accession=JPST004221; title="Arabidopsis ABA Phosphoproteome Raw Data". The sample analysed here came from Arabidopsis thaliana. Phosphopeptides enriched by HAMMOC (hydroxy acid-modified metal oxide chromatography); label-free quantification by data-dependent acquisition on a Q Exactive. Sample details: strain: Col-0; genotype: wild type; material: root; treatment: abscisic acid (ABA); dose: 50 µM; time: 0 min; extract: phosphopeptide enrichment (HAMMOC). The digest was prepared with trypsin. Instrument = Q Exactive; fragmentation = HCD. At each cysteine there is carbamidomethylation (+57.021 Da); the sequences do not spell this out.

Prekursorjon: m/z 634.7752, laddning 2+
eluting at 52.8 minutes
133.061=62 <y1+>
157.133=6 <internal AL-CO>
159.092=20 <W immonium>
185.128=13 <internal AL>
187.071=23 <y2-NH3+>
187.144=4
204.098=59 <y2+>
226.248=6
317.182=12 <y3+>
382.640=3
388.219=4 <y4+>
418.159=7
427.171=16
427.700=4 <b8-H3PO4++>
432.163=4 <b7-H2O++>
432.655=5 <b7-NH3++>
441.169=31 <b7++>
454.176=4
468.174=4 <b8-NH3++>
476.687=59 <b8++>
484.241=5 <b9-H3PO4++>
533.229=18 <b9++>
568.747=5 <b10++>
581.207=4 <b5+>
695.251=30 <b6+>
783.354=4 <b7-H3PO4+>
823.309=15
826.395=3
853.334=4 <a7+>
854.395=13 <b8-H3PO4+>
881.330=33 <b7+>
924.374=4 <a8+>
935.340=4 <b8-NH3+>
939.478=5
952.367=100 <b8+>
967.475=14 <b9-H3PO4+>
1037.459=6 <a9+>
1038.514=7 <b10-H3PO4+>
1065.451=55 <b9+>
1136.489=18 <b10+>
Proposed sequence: RGS(ph)EANWALAN
Match confidence: confident, 99%
Modifications: phosphorylation on S3
Elemental formula: C50H78N17O20P
Share of listed intensity explained: 91%
Bonds covered: 6 of 10
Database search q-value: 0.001
Peptide ends: one end was not made by the enzyme
Order taken from the database: R1-A5